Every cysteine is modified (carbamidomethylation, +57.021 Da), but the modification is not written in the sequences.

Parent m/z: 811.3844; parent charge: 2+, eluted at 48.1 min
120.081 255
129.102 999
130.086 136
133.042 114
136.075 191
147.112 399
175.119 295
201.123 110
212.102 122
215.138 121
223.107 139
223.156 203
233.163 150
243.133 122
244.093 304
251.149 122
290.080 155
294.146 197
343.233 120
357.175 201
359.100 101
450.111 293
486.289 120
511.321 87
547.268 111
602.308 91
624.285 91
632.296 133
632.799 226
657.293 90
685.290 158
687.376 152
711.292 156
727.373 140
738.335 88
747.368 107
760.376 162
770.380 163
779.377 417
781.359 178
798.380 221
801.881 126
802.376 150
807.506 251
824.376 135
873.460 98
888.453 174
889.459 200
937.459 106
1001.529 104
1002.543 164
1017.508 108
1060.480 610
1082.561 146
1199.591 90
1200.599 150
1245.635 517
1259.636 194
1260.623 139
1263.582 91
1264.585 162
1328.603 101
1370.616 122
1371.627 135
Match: FLDDGHLITGSGDM[Oxidation]K [probable, 90%]
Modified residues: oxidation on M14; Monoisotopic mass: 1620.7454 Da; Precursor mass error: +5.5 ppm; Explained intensity: 35%; Protein's organism: Nasonia vitripennis; Precursor neutral mass: 1620.754 Da
What each peak is: 120.081 (imm(F)), 129.102 (y1-H2O), 130.086 (y1-NH3), 147.112 (y1), 233.163 (a2), 294.146 (y2), 657.293 (a6), 685.290 (b6), 711.292 (y7), 760.376 (y8-CH4SO), 770.380 (a7), 779.377 (precursor-CH4SO++), 798.380 (b7), 802.376 (precursor-H2O++), 824.376 (y8), 873.460 (y9-CH4SO), 937.459 (y9), 1328.603 (b13)

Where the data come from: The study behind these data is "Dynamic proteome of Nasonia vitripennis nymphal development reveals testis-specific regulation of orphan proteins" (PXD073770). Sample origin: Nasonia vitripennis. Proteins were cut into peptides with trypsin. The experiment used Q Exactive HF as its mass spectrometer.